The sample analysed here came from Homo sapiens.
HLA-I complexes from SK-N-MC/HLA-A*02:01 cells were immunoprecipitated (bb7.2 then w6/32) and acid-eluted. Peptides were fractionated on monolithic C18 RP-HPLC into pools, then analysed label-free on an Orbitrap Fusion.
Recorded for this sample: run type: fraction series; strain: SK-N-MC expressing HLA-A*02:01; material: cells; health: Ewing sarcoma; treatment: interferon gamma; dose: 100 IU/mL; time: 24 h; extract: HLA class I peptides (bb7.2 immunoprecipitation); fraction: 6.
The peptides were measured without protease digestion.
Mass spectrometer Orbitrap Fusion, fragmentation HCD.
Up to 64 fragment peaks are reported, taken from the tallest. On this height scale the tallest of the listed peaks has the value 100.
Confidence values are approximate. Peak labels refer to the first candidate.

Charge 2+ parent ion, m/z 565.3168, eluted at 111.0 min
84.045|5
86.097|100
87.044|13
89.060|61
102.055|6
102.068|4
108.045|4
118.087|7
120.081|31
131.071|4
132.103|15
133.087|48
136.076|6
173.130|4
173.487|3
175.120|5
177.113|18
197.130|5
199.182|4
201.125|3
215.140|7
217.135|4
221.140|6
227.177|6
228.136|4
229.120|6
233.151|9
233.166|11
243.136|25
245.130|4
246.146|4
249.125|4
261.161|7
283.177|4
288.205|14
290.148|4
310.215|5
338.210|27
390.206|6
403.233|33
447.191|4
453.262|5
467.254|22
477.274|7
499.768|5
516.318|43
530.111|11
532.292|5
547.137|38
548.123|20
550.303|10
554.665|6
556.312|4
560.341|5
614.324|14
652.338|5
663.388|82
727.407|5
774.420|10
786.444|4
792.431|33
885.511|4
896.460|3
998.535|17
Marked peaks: 132.103 -> y1; 288.205 -> y2; 403.233 -> y3; 516.318 -> y4; 663.388 -> y5; 792.431 -> y6; 453.262 -> y7 2+; 338.210 -> b3; 467.254 -> b4; 614.324 -> b5; 727.407 -> b6; 998.535 -> b8; 499.768 -> b8 2+; 774.420 -> y6-H2O; 84.045 -> a1; 197.130 -> a2; 310.215 -> a3; 556.312 -> precursor-H2O 2+; 199.182 -> internal LL-CO; 201.125 -> internal LD-CO; 215.140 -> internal LE-CO; 227.177 -> internal LL; 229.120 -> internal LD; 243.136 -> internal LE; 532.292 -> internal FLDR; 86.097 -> imm(L/I); 102.055 -> imm(E); 120.081 -> imm(F)
Ranking:
1) [-17.0265]-QLLEFLDRL (confidence 0.99)
Modified residues: cyclisation to pyroglutamate on the N-terminus | Theoretical neutral mass: 1128.6179 Da | Backbone bonds with an ion: 7 of 8 | Protein match: Tetratricopeptide repeat protein 5 (TTC5, Q8N0Z6) | Protein's organism: Homo sapiens | Order not fixed by the main ion series: Q1-L2
Further peaks fit a co-eluting peptide: FLEVYPFTL, charge 2, m/z 564.80; its peaks: 233.151 -> y2; 261.161 -> b2; 390.206 -> b3; 477.274 -> y4; 652.338 -> b5; 896.460 -> b7